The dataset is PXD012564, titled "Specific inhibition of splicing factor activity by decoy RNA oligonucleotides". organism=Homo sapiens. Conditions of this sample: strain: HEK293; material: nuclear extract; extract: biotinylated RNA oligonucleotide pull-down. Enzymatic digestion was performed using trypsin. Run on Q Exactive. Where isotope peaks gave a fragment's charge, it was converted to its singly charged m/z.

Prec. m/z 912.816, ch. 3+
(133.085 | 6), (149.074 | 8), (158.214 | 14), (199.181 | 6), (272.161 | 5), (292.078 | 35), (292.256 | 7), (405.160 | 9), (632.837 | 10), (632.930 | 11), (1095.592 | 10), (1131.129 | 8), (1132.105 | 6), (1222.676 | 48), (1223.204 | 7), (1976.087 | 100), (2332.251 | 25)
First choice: MC(+57.02)LAADVPLIESGTAGYLGQVTTIKK (uncertain, 60%)
Interpreted peaks:
292.078  b2
405.160  b3
1095.592  y21(2+)
1131.129  y22(2+)
1223.204  y24(2+)
1976.087  y19
2332.251  y23